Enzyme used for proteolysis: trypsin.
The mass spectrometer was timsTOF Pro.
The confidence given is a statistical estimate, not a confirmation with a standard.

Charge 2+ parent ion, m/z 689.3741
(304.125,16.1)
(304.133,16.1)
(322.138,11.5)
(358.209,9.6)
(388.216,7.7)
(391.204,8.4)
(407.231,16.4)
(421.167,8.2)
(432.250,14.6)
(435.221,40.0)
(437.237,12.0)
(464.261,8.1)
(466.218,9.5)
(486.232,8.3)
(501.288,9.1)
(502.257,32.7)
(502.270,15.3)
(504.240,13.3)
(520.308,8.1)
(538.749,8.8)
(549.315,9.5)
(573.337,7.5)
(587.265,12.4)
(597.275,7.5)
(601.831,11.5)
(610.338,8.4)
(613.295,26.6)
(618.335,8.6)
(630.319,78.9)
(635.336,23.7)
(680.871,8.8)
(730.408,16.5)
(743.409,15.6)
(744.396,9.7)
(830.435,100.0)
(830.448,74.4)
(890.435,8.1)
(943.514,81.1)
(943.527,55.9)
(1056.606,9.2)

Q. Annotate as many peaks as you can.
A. 358.209 y3 +NPK; 502.257 y5 +GS; 630.319 y6 +Q; 743.409 y7 +L; 830.435 y8 +S; 943.527 y9 +L; 1056.606 y10 +I; 610.338 y11++ +Y; 322.138 b3 +ASY; 435.221 b4 +I; 635.336 b6 +LS; 613.295 y6-NH3; 601.831 y11-NH3++; 304.125 b3-H2O; 730.408 b7-H2O; 407.231 a4; 680.871 prec-NH3++

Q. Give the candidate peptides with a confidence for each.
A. ASYILSLQGSNPK, probability 99%